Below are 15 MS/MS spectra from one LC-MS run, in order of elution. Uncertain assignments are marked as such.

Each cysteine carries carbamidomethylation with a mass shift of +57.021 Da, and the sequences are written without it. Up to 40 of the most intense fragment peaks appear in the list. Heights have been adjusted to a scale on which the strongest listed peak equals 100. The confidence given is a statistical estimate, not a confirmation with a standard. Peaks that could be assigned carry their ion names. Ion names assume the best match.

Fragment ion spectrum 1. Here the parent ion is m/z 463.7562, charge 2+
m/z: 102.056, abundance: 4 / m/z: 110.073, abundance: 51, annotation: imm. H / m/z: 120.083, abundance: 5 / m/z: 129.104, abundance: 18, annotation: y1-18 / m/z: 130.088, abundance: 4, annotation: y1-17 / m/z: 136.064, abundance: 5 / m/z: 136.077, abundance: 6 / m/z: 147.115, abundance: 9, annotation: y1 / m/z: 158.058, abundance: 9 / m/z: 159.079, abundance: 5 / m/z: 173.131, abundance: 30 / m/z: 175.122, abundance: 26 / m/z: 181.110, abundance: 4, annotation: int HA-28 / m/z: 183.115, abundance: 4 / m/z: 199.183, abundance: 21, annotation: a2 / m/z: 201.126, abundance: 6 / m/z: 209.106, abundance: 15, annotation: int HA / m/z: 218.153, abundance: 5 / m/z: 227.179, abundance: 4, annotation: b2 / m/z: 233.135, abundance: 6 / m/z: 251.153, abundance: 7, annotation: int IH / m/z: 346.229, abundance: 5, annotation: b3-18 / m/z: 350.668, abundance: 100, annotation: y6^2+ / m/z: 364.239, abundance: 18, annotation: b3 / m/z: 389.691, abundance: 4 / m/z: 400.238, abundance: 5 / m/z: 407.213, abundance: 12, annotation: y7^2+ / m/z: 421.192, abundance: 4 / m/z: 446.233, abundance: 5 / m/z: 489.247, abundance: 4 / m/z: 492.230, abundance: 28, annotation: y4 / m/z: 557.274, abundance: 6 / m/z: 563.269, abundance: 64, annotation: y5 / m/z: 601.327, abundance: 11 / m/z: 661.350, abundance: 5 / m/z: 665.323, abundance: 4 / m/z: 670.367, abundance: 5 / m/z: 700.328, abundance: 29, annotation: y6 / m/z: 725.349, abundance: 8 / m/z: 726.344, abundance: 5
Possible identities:
1. IIHATDQ[Deamidated]K (strong, 95%)
Modified residues: deamidation on Q7; Formula: C40H67N11O14; Error: +11.8 ppm; Taxon: Carnobacterium maltaromaticum; Measured neutral mass: 925.498 Da

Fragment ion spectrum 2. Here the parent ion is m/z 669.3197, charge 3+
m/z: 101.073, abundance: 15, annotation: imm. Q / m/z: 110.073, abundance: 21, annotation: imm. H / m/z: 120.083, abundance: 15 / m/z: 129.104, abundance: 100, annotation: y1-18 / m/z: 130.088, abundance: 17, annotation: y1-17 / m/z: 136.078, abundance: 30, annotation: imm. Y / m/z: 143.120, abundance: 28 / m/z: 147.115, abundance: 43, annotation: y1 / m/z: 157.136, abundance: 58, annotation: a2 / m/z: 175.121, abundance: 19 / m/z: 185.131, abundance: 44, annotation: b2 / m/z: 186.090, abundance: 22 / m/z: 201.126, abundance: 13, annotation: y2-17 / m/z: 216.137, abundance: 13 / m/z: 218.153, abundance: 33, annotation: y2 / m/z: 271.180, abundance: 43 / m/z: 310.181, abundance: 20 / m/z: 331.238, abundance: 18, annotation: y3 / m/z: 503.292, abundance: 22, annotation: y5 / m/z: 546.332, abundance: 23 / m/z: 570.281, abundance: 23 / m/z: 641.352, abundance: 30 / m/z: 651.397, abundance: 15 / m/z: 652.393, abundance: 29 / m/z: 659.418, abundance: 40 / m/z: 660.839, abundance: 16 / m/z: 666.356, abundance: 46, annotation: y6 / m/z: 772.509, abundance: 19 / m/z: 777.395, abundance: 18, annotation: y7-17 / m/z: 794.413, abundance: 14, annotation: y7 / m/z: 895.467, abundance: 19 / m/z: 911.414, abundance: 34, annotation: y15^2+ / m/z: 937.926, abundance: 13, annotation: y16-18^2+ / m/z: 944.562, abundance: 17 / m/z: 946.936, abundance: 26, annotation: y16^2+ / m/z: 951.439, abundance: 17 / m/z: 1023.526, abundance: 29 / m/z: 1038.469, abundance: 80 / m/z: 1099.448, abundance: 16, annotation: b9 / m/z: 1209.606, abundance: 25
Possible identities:
1. IASEEHDW[Oxidation]DLQYGDIAK (moderate, 65%)
Measured neutral mass: 2004.937 Da

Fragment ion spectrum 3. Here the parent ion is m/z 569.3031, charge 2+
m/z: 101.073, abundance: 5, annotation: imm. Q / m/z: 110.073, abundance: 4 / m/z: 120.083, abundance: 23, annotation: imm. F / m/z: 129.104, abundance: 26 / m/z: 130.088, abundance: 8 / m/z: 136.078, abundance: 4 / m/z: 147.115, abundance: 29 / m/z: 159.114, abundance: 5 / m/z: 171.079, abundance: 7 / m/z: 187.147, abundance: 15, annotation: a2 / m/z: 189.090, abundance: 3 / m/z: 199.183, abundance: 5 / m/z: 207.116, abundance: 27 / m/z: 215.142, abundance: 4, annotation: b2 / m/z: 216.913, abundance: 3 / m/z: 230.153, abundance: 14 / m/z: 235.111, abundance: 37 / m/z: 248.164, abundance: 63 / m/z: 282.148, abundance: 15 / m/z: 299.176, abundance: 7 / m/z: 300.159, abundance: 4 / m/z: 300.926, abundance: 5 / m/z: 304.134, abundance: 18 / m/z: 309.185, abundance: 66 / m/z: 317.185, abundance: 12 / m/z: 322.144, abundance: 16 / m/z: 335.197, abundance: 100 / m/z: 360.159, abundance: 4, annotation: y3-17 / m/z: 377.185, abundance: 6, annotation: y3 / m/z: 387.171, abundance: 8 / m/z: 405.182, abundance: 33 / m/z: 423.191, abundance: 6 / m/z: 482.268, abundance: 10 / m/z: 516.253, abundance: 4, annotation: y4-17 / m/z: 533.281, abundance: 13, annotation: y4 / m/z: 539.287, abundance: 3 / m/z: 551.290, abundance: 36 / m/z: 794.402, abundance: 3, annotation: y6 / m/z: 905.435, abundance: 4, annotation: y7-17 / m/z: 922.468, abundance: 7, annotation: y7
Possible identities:
1. TLQNFRPFN as its M+1 isotope (moderate, 65%)
Measured neutral mass: 1136.592 Da (M+1 peak)

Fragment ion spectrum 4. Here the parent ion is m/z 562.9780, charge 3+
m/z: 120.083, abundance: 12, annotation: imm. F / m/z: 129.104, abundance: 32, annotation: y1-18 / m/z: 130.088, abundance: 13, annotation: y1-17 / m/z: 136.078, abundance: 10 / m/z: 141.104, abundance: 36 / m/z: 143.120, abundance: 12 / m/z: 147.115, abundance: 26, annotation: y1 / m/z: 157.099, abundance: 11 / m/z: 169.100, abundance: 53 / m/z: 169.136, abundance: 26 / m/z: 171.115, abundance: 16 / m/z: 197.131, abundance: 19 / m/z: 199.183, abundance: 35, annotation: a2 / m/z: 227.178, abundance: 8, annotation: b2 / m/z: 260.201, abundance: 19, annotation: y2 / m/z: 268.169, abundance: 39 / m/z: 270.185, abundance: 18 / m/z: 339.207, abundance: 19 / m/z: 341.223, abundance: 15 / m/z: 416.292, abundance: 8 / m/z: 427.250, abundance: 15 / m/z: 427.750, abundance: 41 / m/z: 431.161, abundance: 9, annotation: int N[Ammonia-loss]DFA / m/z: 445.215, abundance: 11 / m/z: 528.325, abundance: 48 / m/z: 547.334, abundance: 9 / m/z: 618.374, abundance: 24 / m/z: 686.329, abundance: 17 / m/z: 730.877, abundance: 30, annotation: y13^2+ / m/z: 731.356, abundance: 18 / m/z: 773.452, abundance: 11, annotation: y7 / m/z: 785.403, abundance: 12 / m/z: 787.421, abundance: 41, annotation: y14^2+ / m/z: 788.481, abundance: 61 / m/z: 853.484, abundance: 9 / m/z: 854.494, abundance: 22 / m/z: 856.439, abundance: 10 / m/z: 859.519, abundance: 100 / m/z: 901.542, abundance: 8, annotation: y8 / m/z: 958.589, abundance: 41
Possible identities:
1. IIN[Ammonia-loss]DFAEKAEALEIK (very weak, 30%)
Measured neutral mass: 1685.912 Da

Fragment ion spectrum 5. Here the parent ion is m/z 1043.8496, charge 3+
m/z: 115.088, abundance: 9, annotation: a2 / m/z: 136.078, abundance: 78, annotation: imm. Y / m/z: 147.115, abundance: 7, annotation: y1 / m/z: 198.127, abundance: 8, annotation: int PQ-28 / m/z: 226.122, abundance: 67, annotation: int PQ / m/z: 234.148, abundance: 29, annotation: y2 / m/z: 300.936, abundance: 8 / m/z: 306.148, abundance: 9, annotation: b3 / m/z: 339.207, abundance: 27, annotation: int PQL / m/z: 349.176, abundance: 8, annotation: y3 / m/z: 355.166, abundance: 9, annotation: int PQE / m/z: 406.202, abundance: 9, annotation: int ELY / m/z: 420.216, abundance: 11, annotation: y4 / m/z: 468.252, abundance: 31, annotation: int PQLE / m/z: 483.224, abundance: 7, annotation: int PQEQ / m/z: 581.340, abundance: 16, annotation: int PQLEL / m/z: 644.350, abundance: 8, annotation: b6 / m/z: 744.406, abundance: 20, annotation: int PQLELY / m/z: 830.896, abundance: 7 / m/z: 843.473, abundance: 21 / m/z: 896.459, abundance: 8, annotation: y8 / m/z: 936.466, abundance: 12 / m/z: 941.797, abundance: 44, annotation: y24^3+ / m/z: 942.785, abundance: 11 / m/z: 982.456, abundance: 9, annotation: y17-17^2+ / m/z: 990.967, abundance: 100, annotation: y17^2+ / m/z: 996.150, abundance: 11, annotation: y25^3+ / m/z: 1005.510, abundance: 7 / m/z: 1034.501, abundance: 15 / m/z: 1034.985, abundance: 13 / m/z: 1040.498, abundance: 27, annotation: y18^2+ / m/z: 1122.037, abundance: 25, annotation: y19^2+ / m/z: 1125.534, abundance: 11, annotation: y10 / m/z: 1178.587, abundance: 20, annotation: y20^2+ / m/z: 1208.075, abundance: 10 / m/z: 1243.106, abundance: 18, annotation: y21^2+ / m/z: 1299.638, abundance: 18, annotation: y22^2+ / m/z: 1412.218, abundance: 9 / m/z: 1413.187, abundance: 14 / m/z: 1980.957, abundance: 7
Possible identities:
1. AAYPQLELYVPQEQMEINDKNAYADSK as its M+1 isotope (strong, 90%)
Modified residues: none; Formula: C138H210N34O47S; Taxon: Carnobacterium maltaromaticum; Measured neutral mass: 3128.527 Da (M+1 peak)

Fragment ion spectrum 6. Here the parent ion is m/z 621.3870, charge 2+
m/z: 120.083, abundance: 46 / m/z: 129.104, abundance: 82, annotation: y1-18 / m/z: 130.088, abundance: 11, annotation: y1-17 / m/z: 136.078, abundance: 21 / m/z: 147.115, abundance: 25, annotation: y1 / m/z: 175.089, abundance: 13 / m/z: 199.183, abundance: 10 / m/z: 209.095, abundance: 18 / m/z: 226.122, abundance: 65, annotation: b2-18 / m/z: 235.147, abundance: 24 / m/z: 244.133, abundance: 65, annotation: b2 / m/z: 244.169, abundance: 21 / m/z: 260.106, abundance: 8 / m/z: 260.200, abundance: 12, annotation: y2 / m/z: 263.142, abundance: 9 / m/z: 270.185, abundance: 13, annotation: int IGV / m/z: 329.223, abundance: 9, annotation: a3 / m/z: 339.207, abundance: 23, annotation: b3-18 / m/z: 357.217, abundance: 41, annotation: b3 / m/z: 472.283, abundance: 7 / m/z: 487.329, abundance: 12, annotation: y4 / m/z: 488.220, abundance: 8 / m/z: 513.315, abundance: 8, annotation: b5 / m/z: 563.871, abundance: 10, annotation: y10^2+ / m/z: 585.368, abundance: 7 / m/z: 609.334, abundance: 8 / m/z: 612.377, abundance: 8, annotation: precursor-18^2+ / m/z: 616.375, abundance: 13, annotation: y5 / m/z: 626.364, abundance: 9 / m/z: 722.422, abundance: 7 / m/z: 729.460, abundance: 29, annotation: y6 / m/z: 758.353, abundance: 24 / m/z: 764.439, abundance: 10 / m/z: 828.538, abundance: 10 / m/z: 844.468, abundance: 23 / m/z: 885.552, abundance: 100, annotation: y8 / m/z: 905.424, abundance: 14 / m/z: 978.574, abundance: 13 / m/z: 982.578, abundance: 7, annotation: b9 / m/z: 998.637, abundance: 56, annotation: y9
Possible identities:
1. DKIGVIENLLK (very strong, 99%)
Modified residues: none; Formula: C56H100N14O17; Error: +16.4 ppm; Measured neutral mass: 1240.759 Da

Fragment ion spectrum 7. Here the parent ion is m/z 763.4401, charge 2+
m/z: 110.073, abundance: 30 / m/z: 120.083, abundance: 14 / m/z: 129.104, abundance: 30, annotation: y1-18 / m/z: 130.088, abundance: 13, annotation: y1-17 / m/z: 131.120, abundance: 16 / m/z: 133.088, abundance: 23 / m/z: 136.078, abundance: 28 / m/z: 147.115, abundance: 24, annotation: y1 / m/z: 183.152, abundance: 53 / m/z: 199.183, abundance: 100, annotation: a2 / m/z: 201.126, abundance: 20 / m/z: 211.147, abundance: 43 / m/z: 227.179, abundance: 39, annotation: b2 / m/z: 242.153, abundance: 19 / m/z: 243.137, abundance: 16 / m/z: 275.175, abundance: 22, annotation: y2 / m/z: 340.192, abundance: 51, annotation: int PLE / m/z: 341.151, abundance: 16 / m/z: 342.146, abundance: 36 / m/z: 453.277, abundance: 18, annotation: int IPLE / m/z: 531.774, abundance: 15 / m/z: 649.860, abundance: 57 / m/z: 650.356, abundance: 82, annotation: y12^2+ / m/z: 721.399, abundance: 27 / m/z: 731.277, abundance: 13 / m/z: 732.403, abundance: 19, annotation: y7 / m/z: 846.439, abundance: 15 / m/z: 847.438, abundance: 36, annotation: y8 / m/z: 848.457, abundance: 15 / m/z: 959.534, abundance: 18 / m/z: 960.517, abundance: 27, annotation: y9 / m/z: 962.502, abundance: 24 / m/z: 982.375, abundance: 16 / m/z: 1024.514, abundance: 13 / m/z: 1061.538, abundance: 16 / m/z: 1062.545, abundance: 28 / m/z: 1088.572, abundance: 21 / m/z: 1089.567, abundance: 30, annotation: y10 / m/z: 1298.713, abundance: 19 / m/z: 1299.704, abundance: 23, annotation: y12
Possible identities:
1. IIPLELN[Deamidated]SALADQK (moderate, 80%)
2. IIPLELNSALADQK as its M+1 isotope (very weak, 5%)
Taxon: Carnobacterium maltaromaticum; Measured neutral mass: 1524.866 Da

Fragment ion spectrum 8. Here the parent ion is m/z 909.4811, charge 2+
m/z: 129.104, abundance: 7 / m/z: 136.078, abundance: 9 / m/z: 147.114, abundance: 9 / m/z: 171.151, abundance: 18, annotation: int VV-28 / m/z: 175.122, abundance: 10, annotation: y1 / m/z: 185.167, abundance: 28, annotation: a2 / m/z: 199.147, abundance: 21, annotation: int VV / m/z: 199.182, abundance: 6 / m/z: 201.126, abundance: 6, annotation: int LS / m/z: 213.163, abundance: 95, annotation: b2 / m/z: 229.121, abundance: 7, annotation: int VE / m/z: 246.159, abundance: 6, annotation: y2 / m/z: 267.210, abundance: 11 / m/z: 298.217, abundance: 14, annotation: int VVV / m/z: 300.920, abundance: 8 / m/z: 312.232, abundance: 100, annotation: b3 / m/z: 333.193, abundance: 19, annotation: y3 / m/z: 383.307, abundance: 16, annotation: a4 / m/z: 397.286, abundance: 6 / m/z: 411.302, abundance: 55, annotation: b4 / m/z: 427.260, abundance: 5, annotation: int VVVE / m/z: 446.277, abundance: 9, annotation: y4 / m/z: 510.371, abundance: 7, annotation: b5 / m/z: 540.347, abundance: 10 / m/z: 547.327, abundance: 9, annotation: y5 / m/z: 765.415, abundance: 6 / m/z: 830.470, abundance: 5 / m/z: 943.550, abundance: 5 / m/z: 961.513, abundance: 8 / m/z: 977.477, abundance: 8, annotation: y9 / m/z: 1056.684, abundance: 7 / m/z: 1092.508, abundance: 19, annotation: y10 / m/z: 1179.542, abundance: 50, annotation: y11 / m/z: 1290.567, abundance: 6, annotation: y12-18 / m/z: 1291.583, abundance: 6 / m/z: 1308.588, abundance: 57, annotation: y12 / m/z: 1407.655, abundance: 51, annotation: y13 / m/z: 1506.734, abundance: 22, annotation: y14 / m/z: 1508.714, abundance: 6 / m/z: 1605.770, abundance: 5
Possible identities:
1. VLVVVESDN[Ammonia-loss]DFATLSAR (moderate, 70%)
Measured neutral mass: 1816.948 Da

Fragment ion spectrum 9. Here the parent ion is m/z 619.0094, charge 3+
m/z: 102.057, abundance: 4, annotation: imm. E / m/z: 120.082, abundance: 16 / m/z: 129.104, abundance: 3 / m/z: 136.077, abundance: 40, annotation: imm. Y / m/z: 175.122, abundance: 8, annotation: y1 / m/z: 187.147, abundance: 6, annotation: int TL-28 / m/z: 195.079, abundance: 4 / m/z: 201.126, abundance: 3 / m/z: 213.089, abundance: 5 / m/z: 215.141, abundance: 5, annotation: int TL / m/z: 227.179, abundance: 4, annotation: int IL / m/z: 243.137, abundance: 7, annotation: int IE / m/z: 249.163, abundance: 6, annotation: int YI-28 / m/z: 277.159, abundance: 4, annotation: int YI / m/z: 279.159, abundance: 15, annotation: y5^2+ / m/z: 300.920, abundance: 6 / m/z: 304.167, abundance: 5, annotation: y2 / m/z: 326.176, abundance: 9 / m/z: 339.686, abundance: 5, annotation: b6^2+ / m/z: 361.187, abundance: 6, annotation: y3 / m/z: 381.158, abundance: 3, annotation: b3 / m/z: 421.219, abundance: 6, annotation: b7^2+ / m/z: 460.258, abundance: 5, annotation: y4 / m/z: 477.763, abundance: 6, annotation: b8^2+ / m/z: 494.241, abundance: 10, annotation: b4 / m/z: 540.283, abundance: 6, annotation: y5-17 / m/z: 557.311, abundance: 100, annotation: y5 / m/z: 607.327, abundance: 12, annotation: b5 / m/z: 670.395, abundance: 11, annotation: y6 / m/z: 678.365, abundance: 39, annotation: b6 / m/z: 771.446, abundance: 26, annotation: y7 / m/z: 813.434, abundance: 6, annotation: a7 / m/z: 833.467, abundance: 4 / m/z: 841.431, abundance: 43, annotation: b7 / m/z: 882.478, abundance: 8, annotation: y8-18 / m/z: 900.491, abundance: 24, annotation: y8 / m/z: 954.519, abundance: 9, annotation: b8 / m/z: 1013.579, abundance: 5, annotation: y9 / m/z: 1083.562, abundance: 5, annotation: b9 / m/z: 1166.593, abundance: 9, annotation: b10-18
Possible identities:
1. HDQILAYIETLPVGER as its M+1 isotope (very strong, 99%)
Modified residues: none; Formula: C83H132N22O26; Taxon: Carnobacterium maltaromaticum; Measured neutral mass: 1854.006 Da (M+1 peak)

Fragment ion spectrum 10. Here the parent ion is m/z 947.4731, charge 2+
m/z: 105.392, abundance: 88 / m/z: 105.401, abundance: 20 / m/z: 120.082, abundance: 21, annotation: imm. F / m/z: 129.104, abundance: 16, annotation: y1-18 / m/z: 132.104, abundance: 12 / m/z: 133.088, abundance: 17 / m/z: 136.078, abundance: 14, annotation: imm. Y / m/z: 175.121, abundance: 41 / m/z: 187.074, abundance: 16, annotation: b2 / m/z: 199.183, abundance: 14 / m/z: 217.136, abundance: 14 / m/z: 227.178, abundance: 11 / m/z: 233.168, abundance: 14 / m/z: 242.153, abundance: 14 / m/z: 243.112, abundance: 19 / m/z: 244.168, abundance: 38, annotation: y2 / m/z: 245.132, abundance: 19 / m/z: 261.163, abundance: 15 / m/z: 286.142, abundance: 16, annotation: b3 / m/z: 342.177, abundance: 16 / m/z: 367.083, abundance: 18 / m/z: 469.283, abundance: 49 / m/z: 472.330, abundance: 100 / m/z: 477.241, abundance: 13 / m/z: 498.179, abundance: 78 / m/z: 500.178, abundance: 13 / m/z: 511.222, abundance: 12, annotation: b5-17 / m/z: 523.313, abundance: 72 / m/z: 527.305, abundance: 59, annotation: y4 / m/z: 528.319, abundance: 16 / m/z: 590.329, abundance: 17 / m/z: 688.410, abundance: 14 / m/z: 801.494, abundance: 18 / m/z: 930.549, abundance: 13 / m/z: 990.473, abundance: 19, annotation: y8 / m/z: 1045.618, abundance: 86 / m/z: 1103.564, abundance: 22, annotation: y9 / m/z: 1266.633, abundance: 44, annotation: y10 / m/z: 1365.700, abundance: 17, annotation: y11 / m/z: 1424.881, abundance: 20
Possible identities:
1. GEVNQVYLNFSDPWPK as its M+1 isotope (moderate, 70%)
2. GEVN[Deamidated]QVYLNFSDPWPK (very weak, 25%)
Taxon: Carnobacterium maltaromaticum; Measured neutral mass: 1892.932 Da (M+1 peak)

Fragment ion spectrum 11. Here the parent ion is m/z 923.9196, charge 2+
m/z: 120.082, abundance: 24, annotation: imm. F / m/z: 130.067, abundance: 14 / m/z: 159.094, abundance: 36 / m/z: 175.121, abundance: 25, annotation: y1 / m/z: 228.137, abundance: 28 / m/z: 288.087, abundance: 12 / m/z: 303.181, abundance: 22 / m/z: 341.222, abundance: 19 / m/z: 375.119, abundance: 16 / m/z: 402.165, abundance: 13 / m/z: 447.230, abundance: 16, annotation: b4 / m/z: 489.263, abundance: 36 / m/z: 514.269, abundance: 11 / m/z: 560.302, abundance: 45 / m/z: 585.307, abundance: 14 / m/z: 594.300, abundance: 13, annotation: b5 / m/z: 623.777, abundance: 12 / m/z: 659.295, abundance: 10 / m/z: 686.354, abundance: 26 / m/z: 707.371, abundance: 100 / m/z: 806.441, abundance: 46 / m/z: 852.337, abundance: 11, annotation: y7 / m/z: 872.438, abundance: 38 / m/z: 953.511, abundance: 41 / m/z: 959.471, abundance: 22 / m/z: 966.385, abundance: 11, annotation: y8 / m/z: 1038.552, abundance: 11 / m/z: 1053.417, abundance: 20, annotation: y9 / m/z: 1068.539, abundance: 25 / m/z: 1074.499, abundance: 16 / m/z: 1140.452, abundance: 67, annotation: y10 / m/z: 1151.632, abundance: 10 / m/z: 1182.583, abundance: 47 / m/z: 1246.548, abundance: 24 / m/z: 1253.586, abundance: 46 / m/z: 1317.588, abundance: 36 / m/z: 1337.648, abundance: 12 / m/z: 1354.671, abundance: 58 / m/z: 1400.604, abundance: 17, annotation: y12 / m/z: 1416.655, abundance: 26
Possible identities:
1. FGIEFISSNFN[Ammonia-loss]GECSR (very weak, 30%)
2. FGIEFISSN[Ammonia-loss]FNGECSR (very weak, 5%)
Measured neutral mass: 1845.825 Da

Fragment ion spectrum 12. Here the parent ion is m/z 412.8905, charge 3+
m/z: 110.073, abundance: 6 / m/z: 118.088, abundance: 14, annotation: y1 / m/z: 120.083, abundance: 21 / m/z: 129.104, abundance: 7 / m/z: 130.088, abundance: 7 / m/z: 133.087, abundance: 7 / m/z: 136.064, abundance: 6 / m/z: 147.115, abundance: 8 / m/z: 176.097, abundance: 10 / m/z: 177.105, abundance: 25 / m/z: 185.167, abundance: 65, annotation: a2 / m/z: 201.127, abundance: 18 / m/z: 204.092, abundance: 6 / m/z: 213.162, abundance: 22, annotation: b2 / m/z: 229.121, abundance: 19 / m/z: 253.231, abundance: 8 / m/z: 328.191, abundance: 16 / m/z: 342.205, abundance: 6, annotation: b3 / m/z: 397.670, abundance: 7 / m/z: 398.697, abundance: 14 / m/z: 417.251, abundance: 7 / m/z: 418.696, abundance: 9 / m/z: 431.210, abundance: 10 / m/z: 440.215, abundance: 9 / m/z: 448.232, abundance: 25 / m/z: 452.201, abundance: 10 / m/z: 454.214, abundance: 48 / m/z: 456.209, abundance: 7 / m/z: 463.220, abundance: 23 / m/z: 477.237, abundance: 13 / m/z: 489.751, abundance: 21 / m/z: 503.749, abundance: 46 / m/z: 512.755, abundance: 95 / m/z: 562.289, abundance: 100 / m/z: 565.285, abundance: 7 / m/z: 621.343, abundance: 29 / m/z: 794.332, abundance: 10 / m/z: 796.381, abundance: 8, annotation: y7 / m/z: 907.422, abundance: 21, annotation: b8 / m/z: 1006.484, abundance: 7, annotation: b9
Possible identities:
1. LVEVVEEAVIV and a calcium ion in place of two protons (+37.947 Da), position not fixed by the fragments (moderate, 75%)
Measured neutral mass: 1235.650 Da

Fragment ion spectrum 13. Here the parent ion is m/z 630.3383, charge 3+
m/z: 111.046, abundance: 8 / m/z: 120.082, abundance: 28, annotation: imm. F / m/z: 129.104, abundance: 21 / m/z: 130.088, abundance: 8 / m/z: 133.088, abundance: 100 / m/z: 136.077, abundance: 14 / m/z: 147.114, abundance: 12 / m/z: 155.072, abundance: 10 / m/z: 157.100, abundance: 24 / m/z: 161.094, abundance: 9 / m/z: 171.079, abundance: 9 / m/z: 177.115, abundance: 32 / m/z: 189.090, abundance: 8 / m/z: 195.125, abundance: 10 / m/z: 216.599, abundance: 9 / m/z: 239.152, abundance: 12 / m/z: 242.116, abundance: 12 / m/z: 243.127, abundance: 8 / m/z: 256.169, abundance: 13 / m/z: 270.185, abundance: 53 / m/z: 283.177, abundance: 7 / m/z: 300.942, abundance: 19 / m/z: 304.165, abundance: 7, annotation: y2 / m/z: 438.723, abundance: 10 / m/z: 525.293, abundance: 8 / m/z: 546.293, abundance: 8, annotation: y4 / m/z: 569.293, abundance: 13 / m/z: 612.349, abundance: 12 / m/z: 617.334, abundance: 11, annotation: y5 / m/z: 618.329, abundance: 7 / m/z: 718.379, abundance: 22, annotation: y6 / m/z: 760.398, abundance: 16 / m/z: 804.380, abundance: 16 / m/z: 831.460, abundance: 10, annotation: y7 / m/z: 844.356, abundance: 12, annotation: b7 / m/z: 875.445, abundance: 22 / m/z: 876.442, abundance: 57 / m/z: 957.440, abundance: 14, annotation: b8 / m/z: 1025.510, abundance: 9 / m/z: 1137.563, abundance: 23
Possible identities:
1. DFHDTDLLVITAIEER as its M+2 isotope (strong, 90%)
Modified residues: none; Formula: C83H131N21O29; Taxon: Carnobacterium maltaromaticum; Measured neutral mass: 1887.993 Da (M+2 peak)

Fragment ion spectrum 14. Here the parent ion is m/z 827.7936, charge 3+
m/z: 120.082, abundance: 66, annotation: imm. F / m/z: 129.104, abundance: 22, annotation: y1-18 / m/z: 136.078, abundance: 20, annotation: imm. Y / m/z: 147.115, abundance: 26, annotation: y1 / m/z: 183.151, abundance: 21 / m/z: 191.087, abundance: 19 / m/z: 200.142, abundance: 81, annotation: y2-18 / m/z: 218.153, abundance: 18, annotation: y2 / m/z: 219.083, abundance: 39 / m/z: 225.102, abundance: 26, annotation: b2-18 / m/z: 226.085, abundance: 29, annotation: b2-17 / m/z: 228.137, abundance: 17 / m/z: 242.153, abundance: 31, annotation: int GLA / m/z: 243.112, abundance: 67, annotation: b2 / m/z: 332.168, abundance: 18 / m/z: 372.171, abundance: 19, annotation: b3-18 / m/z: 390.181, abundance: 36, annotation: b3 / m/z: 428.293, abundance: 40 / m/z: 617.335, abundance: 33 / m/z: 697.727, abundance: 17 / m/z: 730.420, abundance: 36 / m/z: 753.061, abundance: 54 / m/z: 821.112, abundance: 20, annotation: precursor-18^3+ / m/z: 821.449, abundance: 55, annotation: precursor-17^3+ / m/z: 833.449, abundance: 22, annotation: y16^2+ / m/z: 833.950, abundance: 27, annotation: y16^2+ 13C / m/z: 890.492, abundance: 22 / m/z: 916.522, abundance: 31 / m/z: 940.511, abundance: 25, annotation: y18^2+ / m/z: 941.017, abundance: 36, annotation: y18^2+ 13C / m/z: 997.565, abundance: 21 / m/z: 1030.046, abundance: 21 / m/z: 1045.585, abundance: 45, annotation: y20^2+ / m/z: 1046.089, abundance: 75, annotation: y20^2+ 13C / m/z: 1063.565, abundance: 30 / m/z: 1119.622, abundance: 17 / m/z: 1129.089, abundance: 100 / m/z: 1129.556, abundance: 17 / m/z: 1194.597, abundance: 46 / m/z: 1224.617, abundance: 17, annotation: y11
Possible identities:
1. QNFPLTLSIGLAYGDKDLSDLAK as its M+2 isotope (strong, 90%)
Modified residues: none; Formula: C112H179N27O36; Taxon: Carnobacterium maltaromaticum; Measured neutral mass: 2480.359 Da (M+2 peak)

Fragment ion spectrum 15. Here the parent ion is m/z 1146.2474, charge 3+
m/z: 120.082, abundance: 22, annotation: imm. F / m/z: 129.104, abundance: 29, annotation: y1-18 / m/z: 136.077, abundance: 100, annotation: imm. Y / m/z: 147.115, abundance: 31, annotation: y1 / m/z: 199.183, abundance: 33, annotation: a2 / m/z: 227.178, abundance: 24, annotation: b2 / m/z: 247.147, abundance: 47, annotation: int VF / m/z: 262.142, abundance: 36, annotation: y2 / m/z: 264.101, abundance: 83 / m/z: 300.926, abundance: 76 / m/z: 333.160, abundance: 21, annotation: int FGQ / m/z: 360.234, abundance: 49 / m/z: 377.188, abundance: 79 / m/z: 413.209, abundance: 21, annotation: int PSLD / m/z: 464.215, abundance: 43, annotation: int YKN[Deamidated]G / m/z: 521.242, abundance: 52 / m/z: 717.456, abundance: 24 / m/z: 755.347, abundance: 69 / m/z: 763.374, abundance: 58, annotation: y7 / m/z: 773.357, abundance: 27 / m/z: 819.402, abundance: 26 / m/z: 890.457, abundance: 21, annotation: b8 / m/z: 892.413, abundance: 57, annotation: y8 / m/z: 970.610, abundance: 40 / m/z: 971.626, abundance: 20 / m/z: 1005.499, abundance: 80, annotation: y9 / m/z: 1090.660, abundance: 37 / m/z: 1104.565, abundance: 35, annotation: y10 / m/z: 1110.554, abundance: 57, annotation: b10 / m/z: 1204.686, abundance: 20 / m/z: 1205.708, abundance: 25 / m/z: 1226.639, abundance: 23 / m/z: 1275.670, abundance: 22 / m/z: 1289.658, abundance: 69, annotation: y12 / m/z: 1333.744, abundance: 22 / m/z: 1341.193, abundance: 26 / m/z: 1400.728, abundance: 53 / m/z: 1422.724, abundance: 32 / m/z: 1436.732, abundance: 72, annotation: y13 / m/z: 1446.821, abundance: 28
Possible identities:
1. IIEAYKN[Deamidated]GGYPSLDGGYTVFGQVIEGMDVVDK as its M+1 isotope (strong, 90%)
Modified residues: deamidation on N7; Formula: C155H235N35O51S; Taxon: Carnobacterium maltaromaticum; Measured neutral mass: 3435.720 Da (M+1 peak)

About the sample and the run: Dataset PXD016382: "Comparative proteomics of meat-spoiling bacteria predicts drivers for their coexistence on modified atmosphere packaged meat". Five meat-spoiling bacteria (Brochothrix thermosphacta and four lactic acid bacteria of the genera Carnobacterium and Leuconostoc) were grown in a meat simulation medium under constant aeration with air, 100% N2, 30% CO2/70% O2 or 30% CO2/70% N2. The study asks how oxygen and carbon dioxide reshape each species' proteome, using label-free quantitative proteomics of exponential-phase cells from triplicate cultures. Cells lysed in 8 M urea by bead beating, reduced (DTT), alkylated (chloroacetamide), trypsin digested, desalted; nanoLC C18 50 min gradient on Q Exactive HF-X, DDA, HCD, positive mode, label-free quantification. Conditions of this sample: material: bacterial cells; medium: meat simulation medium; time: exponential growth phase. Proteins were subjected to digestion with trypsin. The fragmentation method was HCD, and the measurements were made on Q Exactive HF-X.